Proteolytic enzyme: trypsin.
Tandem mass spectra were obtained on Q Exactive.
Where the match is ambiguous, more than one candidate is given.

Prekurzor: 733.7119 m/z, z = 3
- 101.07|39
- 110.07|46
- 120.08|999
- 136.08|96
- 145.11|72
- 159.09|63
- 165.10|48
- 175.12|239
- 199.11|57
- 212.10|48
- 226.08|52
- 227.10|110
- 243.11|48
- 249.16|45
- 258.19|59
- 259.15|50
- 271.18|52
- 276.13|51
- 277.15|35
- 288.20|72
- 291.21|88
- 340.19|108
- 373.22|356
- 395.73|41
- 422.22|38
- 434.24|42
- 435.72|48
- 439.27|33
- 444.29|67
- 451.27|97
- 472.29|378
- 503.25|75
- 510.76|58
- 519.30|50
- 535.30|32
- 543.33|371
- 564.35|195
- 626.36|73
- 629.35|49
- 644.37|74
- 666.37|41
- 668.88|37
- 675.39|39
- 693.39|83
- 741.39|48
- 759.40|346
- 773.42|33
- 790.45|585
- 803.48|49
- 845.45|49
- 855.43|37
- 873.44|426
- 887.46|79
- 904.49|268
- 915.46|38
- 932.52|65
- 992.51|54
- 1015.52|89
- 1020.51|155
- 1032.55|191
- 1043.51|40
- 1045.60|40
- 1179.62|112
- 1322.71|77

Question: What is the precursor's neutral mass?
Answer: 2198.114 Da, i.e. (m/z − 1.00728) × 3.

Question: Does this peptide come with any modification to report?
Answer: Yes, specifically an iTRAQ 4-plex tag on the N-terminus.

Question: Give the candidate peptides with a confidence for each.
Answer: [+144.1021]-LDVATDNFFQNPELYIR (99%)

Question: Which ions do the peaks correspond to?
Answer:
| m/z | ion |
|---|---|
| 120.08 | imm(F) |
| 790.45 | y6 |
| 873.44 | b7 |
| 472.29 | b3 |
| 543.33 | b4 |
| 373.22 | b2 |
| 759.40 | b6 |
| 904.49 | y7 |
| 175.12 | y1 |
| 564.35 | y4 |
| 1032.55 | y8 |
| 1020.51 | b8 |
| 1179.62 | y9 |
| 227.10 | internal PE |
| 340.19 | internal PEL |
| 451.27 | y3 |
| 136.08 | imm(Y) |
| 1015.52 | y8-NH3 |
| 693.39 | y5 |
| 887.46 | y7-NH3 |
| 503.25 | internal PELY |
| 644.37 | b5 |
| 626.36 | b5-H2O |
| 145.11 | tag ion |
| 288.20 | y2 |
| 444.29 | a3 |
| 258.19 | b1 |
| 199.11 | internal PE-CO |
| 992.51 | a8 |
| 271.18 | y2-NH3 |
| 276.13 | internal FQ |
| 845.45 | a7 |
| 212.10 | internal NP |
| 741.39 | b6-H2O |
| 243.11 | internal QN |
| 249.16 | internal LY-CO |
| 434.24 | y3-NH3 |
| 395.73 | y6++ |
| 675.39 | y5-H2O |
| 101.07 | imm(Q) |
| 855.43 | b7-H2O |
| 277.15 | internal LY |
| 773.42 | y6-NH3 |